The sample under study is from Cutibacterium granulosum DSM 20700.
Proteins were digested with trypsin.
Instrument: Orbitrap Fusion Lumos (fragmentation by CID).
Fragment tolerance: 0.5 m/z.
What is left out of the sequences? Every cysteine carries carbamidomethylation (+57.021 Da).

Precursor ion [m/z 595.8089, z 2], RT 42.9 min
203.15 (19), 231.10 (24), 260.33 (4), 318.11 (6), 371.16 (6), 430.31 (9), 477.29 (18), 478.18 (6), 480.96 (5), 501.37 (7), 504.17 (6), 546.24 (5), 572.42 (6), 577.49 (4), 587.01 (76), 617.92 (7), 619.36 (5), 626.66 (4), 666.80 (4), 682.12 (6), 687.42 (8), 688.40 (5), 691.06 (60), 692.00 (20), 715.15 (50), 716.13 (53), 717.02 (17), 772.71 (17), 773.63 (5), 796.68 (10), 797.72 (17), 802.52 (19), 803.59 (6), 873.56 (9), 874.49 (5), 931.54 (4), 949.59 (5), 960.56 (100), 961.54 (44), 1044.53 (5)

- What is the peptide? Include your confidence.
  VMSADDAAGLIK
Confidence in the match: very high

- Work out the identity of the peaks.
  203.15 is a2 | 231.10 is b2 | 260.33 is y2 | 318.11 is b3 | 371.16 is b4-H2O | 430.31 is y4 | 480.96 is y10²⁺ | 501.37 is y5 | 504.17 is b5 | 546.24 is y11²⁺ | 572.42 is y6 | 587.01 is prec-H2O²⁺ | 619.36 is b6 | 687.42 is y7 | 802.52 is y8 | 803.59 is y8 M+1 | 873.56 is y9 | 874.49 is y9 M+1 | 931.54 is b10 | 960.56 is y10 | 961.54 is y10 M+1 | 1044.53 is b11

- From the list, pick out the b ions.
  b2, b3, b5, b6, b10 and b11.

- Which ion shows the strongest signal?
  The identity of the m/z 960.56 peak is y10: the last 10 residues (SADDAAGLIK), charge 1+.

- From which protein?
  Acetyl-CoA hydrolase (L860_06380, A0A9X5R3K9), residues 14 to 25 (not unique: other genes encoding it, 1).